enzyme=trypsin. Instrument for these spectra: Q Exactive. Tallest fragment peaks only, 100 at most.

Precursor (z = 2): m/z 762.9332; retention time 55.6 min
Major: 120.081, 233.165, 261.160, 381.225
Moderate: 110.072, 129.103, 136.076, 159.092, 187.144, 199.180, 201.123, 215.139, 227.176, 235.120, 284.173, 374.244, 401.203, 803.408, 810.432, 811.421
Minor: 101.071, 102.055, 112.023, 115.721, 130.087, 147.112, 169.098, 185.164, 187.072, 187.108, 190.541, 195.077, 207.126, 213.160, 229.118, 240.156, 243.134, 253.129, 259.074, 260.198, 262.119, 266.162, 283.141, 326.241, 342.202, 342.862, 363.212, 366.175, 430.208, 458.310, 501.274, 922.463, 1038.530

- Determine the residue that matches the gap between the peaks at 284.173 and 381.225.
  The spacing of 97.052 matches proline (P), whose residue mass is 97.053.

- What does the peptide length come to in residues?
  A total of 13 residues.

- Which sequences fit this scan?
  LFLLVEPANFPHK (0.99)

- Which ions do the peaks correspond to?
  102.055: immonium E; 110.072: immonium H; 120.081: immonium F; 129.103: y_1-H2O; 130.087: y_1-NH3; 147.112: y_1; 169.098: internal-PA; 185.164: internal-LV-CO; 199.180: internal-LL-CO; 201.123: internal-VE-CO; 207.126: internal-PH-CO; 213.160: internal-LV; 227.176: internal-LL; 229.118: internal-VE; 233.165: a_2; 235.120: internal-PH; 261.160: b_2; 262.119: internal-NF; 266.162: y_2-H2O; 283.141: internal-PAN; 284.173: y_2; 326.241: internal-LLV; 342.202: internal-LVE; 363.212: y_3-H2O; 374.244: b_3; 381.225: y_3; 430.208: internal-PANF; 810.432: y_7; 1038.530: y_9

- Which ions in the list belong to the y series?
  y1, y2, y3, y7 and y9.

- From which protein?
  Uncharacterized protein (TPE_2369, S6A1Q5, Treponema pedis), residues 66 to 78.